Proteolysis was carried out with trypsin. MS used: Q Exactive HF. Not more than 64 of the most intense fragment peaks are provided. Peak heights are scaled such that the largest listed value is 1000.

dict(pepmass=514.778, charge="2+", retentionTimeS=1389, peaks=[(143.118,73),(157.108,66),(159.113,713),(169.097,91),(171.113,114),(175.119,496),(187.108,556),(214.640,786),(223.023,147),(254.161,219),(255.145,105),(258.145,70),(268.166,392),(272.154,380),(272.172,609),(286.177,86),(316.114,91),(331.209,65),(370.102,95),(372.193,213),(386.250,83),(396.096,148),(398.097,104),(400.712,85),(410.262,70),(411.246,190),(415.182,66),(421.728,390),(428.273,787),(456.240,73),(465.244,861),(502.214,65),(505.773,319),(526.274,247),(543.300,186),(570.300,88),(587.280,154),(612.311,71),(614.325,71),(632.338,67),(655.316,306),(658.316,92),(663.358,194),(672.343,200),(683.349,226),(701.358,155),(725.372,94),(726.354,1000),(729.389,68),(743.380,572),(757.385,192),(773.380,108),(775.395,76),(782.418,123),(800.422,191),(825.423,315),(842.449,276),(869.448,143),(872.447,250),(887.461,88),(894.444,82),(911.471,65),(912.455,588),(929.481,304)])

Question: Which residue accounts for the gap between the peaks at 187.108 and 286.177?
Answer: Measured gap 99.069 versus residue mass 99.068: a match to valine (V).

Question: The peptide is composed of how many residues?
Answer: Peptide length = 9 residues.

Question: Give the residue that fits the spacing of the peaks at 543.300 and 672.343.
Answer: The separation is 129.043, consistent with glutamate (E) at residue mass 129.043.

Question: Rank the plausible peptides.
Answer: VSVAEDRPR - 99%

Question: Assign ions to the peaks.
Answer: 175.12 y1, 272.17 y2, 428.27 y3, 543.30 y4, 272.15 y4^2, 672.34 y5, 743.38 y6, 372.19 y6^2, 842.45 y7, 421.73 y7^2, 929.48 y8, 465.24 y8^2, 187.11 b2, 286.18 b3, 757.39 b7, 157.11 y1-H2O, 254.16 y2-H2O, 255.15 y2-NH3, 410.26 y3-H2O, 411.25 y3-NH3, 526.27 y4-NH3, 655.32 y5-NH3, 725.37 y6-H2O, 726.35 y6-NH3, 825.42 y7-NH3, 911.47 y8-H2O, 912.46 y8-NH3, 456.24 y8-H2O^2, 169.10 b2-H2O, 268.17 b3-H2O, 159.11 a2, 729.39 a7, 505.77 precursor-H2O^2, 143.12 VA-CO internal, 171.11 VA internal, 258.15 SVA internal, 316.11 AED internal, 415.18 VAED internal